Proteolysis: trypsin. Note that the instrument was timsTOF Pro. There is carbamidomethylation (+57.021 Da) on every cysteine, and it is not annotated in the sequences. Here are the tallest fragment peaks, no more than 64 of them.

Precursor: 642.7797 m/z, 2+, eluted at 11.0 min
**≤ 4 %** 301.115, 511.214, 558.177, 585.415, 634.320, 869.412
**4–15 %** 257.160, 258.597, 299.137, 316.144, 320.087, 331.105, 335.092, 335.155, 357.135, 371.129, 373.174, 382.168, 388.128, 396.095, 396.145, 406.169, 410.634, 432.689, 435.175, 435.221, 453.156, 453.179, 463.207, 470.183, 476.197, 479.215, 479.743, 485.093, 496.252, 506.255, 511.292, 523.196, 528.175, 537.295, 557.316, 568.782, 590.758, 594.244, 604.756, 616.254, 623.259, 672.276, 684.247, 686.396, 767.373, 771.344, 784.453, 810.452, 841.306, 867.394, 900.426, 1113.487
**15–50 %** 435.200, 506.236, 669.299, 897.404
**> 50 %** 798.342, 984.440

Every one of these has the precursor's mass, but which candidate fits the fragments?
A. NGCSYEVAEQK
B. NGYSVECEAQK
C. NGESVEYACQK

NGESVEYACQK, listed as C. The b and y ion matches total 1 for A, 1 for B and 10 for C.

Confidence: firm
Assignments: 798.342: y6 | 984.440: y8 | 435.200: y3 | 506.236: y4 | 897.404: y7 | 669.299: y5 | 1113.487: y9 | 523.196: internal YACQ | 616.254: b6 | 470.183: b5-NH3 | 257.160: y2-H2O | 335.155: y5++ | 301.115: b3